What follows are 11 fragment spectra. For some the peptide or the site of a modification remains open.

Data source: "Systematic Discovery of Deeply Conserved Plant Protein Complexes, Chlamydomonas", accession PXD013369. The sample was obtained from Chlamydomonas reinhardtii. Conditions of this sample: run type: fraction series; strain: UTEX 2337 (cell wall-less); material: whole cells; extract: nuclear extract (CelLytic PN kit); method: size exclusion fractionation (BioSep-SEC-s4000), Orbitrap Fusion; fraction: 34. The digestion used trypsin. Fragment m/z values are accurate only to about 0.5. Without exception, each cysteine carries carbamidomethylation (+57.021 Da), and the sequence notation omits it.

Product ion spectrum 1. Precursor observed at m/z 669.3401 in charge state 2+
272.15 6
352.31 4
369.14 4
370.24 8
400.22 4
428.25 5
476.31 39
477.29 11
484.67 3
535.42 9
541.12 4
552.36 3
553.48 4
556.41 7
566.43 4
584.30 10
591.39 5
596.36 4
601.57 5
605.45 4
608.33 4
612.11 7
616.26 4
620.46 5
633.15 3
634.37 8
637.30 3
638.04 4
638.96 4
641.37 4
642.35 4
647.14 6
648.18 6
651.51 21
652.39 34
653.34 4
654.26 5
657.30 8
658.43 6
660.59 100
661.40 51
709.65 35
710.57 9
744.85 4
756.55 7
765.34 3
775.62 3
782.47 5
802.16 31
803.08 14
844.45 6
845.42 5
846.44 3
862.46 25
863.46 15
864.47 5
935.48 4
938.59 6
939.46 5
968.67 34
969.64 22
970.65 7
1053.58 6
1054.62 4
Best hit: QRDYAIDLTSR 0.99
Mass error: -5.9 ppm
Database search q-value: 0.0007
Source protein: Uncharacterized protein (CHLRE_07g341650v5, A8ITP7)
What each peak is:
* 400.22 = b3
* 476.31 = y4
* 477.29 = y4 isotope
* 535.42 = a4
* 591.39 = y5
* 616.26 = b5-H2O
* 634.37 = b5
* 660.59 = precursor-H2O^2+
* 844.45 = b7-H2O
* 862.46 = b7
* 863.46 = b7 isotope
* 938.59 = y8
* 939.46 = y8 isotope
* 1053.58 = y9
* 1054.62 = y9 isotope

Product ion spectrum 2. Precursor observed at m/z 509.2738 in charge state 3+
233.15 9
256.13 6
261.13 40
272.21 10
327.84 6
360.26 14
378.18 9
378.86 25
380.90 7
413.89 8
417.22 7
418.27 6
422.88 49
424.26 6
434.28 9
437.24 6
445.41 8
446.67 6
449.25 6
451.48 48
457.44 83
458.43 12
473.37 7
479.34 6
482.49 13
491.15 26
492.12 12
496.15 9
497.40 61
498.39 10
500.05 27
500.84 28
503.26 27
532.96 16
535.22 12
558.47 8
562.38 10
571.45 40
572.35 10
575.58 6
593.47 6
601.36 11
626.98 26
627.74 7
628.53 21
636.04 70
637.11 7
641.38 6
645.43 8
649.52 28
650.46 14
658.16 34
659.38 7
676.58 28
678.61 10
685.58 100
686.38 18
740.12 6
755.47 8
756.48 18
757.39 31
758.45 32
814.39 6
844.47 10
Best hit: GVVELLKDHTVCR 0.99
Mass error: -5.7 ppm
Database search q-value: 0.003
Source protein: Ribosome assembly factor mrt4 (CHLRE_06g261700v5, A0A2K3DMS1)
What each peak is:
* 256.13 = b3
* 417.22 = y3-NH3
* 434.28 = y3
* 457.44 = y11^3+
* 496.15 = b9^2+
* 535.22 = y4
* 571.45 = y9^2+
* 636.04 = y10^2+
* 676.58 = b12^2+ or y11-H2O^2+
* 685.58 = y11^2+

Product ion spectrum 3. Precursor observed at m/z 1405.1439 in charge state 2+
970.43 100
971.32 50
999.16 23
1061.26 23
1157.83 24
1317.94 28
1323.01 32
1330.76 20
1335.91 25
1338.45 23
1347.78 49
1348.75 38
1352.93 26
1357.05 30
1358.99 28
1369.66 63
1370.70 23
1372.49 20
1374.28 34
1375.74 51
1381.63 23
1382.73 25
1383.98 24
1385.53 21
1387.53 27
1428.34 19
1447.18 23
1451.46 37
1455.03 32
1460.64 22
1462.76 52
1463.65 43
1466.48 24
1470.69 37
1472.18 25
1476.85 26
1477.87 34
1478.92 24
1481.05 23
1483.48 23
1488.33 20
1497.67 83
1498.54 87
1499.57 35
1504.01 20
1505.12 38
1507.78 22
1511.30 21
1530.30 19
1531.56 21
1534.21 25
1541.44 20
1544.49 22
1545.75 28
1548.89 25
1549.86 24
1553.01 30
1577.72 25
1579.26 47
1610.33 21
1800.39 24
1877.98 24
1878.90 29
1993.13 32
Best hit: MISEIDKDGSGTIDFEEFLTMMTAK 0.60
What each peak is:
* 1061.26 = y19^2+
* 1330.76 = b13-NH3 or y11-NH3
* 1347.78 = y11 or b13
* 1462.76 = y12
* 1463.65 = y12 isotope
* 1877.98 = y17
* 1878.90 = y17 isotope
* 1993.13 = y18

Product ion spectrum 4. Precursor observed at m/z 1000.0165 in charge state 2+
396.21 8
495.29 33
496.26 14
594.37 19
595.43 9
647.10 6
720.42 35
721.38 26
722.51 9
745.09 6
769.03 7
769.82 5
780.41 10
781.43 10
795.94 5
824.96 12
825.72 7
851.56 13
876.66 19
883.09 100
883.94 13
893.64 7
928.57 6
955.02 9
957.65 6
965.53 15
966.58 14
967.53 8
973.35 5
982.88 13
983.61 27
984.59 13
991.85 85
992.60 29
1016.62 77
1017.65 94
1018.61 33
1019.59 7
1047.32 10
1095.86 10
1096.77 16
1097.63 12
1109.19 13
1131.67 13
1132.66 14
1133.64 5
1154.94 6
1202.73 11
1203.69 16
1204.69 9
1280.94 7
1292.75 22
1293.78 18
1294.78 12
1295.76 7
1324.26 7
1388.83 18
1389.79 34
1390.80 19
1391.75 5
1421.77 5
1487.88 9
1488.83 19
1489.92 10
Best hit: QGLNVVWADPAKPSTYPR 0.90
Mass error: -6.9 ppm
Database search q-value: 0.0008
What each peak is:
* 396.21 = b4-NH3
* 495.29 = b5-NH3
* 496.26 = b5-NH3 isotope
* 594.37 = b6-NH3
* 595.43 = b6-NH3 isotope
* 720.42 = y6
* 780.41 = b7-NH3
* 851.56 = b8-NH3
* 965.53 = b9-H2O
* 983.61 = b9
* 984.59 = b9 isotope
* 1016.62 = y9
* 1131.67 = y10
* 1202.73 = y11
* 1388.83 = y12
* 1487.88 = y13

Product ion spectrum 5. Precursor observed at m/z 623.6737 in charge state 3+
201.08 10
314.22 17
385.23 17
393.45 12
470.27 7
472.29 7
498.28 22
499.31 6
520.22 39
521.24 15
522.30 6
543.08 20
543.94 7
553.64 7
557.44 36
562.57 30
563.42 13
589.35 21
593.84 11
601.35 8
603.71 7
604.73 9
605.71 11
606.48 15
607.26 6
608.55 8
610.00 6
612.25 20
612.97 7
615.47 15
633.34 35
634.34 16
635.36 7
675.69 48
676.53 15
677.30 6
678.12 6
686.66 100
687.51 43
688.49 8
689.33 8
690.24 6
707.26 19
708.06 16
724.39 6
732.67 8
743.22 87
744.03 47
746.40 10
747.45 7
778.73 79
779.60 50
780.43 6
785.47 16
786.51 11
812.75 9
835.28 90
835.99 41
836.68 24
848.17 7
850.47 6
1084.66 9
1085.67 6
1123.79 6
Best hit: AELALMRPGALLLNCAR 0.99
Mass error: -7.0 ppm
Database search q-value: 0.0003
Source protein: Uncharacterized protein (CHLRE_01g019100v5, A0A2K3E609)
What each peak is:
* 201.08 = b2
* 314.22 = b3
* 385.23 = b4
* 393.45 = b7^2+
* 498.28 = b5
* 499.31 = b5 isotope
* 520.22 = y4
* 521.24 = y4 isotope
* 543.08 = y10^2+
* 557.44 = y15^3+
* 562.57 = b11^2+
* 601.35 = a6
* 610.00 = b12-H2O^2+
* 633.34 = y5
* 634.34 = y5 isotope
* 675.69 = b13^2+
* 686.66 = y12^2+
* 732.67 = b14^2+
* 743.22 = y13^2+
* 746.40 = y6
* 778.73 = y14^2+
* 785.47 = b7
* 812.75 = b15^2+
* 835.28 = y15^2+
* 848.17 = b16^2+
* 1084.66 = y10
* 1085.67 = y10 isotope
* 1123.79 = b11

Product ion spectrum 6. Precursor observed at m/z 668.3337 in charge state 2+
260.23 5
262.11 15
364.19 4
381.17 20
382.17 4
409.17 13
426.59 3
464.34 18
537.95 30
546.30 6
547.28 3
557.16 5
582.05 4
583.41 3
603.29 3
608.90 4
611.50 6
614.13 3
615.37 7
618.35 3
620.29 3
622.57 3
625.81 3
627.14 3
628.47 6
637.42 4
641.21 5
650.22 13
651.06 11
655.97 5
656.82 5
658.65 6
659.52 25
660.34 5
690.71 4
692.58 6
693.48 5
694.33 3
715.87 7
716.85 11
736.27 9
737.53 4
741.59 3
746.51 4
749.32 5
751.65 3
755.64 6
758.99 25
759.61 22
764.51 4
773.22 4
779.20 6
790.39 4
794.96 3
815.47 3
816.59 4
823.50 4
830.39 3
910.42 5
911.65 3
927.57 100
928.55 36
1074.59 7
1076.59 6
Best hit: GGFFPNGLNGDIK 0.99
Mass error: -6.8 ppm
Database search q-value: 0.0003
Source protein: Desiccation-related protein PCC13-62 (CHLRE_01g033300v5, A8HQR8)
What each peak is:
* 260.23 = y2
* 262.11 = b3
* 381.17 = a4
* 409.17 = b4
* 464.34 = y9^2+
* 537.95 = y10^2+
* 546.30 = y5
* 603.29 = b6-NH3
* 620.29 = b6
* 790.39 = b8
* 830.39 = y8
* 927.57 = y9
* 928.55 = y9 isotope
* 1074.59 = y10
* 1076.59 = b11

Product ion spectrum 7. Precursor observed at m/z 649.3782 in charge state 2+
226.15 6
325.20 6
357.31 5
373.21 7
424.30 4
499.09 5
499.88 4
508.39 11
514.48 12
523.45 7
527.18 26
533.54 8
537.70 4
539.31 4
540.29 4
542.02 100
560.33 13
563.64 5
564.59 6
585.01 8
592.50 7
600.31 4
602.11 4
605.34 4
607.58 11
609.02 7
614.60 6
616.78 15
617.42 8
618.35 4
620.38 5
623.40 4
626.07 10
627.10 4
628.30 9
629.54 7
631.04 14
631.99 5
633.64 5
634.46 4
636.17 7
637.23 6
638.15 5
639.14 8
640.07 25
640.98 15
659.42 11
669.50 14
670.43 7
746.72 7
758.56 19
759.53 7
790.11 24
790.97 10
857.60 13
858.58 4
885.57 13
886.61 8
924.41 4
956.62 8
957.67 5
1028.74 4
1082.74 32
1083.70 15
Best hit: SKPQVVVSVAQR 0.99
Mass error: -7.3 ppm
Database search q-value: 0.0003
Source protein: SUI1 domain-containing protein (CHLRE_07g353550v5, A0A2K3DLH8)
What each peak is:
* 357.31 = y3-NH3
* 424.30 = b4-NH3
* 523.45 = b5-NH3
* 540.29 = b5
* 542.02 = y10^2+
* 560.33 = y5
* 659.42 = y6
* 758.56 = y7
* 759.53 = y7 isotope
* 857.60 = y8
* 858.58 = y8 isotope
* 1082.74 = y10
* 1083.70 = y10 isotope

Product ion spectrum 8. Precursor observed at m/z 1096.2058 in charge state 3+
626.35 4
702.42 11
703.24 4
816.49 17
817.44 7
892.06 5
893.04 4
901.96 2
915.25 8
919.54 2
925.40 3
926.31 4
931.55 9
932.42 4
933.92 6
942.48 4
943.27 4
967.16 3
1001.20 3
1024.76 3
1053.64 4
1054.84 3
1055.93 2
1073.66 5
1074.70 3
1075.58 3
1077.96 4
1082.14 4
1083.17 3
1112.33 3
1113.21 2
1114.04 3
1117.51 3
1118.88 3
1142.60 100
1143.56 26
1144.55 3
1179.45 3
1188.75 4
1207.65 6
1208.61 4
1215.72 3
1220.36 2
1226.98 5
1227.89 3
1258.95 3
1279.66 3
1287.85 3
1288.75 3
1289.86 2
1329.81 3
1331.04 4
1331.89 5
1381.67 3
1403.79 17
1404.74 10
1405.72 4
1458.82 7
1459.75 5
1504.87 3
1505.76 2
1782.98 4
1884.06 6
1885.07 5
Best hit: GLLGDAVSGGGAM(ox)LNEPNLTPVLYDPLASEGSR 0.90
Mass error: -7.0 ppm
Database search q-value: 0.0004
Source protein: Glyoxal or galactose oxidase (CHLRE_16g657200v5, A0A2K3CTA8)
What each peak is:
* 626.35 = b7
* 702.42 = y7-NH3 or y13^2+
* 816.49 = y8
* 817.44 = y8 isotope
* 892.06 = b19^2+
* 915.25 = y17^2+
* 931.55 = y9
* 932.42 = y9 isotope
* 1207.65 = y11
* 1208.61 = y11 isotope
* 1215.72 = b14
* 1287.85 = y25^2+
* 1288.75 = y12-H2O
* 1289.86 = y12-H2O isotope
* 1329.81 = b15
* 1403.79 = y13
* 1404.74 = y13 isotope
* 1458.82 = b16
* 1459.75 = b16 isotope
* 1504.87 = y14
* 1505.76 = y14 isotope
* 1782.98 = b19
* 1884.06 = b20
* 1885.07 = b20 isotope

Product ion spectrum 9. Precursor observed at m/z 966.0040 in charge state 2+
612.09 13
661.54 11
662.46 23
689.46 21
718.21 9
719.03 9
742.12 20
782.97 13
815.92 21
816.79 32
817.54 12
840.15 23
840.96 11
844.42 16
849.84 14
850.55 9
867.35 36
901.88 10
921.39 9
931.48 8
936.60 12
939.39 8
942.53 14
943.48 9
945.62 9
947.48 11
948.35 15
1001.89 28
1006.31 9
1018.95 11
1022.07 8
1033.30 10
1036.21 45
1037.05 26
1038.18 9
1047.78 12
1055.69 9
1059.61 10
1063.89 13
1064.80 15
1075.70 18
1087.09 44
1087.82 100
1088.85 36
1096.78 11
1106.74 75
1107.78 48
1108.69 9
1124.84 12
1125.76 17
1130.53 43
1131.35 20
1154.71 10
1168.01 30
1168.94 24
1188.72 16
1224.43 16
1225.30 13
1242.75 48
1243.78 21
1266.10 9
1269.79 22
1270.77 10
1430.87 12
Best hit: KGPAFGMPGVLVDGMDVLK 0.90
Mass error: -6.3 ppm
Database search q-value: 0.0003
Source protein: Pyruvate dehydrogenase E1 component subunit alpha (CHLRE_02g099850v5, A0A2K3E272)
What each peak is:
* 661.54 = a7
* 662.46 = y6
* 689.46 = b7
* 942.53 = b10
* 943.48 = b10 isotope
* 1055.69 = b11
* 1154.71 = b12
* 1242.75 = y12
* 1243.78 = y12 isotope
* 1269.79 = b13
* 1270.77 = b13 isotope
* 1430.87 = y14

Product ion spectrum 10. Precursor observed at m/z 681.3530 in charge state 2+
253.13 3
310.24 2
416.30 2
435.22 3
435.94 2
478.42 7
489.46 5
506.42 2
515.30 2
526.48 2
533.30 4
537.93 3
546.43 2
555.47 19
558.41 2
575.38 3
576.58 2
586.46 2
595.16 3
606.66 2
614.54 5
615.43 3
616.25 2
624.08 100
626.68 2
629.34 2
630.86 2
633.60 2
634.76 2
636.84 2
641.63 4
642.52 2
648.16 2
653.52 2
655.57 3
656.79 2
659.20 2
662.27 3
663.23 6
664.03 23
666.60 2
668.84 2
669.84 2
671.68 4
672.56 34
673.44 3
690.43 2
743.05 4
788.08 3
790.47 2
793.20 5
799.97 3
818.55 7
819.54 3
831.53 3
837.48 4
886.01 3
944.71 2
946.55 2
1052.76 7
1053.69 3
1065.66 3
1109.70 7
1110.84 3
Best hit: DHGPHGFVVQIR 0.99
Mass error: -6.3 ppm
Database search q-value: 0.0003
Source protein: Acyl-coenzyme A oxidase (CHLRE_16g689050v5, A0A2K3CU56)
What each peak is:
* 253.13 = b2
* 310.24 = b3
* 416.30 = y3
* 478.42 = y8^2+
* 515.30 = y4
* 555.47 = y10^2+
* 614.54 = y5
* 624.08 = y11^2+
* 672.56 = precursor-H2O^2+
* 818.55 = y7
* 946.55 = b9
* 1052.76 = y9
* 1053.69 = y9 isotope
* 1109.70 = y10
* 1110.84 = y10 isotope

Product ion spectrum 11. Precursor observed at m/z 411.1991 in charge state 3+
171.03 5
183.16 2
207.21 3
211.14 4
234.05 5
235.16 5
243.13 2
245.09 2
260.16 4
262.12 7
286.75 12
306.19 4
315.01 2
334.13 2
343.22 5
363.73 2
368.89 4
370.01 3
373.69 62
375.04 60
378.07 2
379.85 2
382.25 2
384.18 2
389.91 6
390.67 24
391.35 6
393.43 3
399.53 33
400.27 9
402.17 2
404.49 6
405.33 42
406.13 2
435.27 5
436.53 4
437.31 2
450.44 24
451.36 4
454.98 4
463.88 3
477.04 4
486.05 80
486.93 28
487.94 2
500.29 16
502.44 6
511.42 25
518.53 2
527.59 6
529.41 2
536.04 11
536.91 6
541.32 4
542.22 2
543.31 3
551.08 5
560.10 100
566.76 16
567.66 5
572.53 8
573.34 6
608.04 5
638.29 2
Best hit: CTATLLHEMR 0.99
Mass error: -7.7 ppm
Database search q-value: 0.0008
Source protein: acetyl-CoA C-acyltransferase (CHLRE_17g723650v5, A8J6J6)
What each peak is:
* 234.05 = a2
* 262.12 = b2
* 286.75 = y4^2+
* 306.19 = y2
* 399.53 = b7^2+ or y6^2+
* 405.33 = precursor-H2O^3+
* 435.27 = y3
* 450.44 = y7^2+
* 486.05 = y8^2+
* 536.04 = y9^2+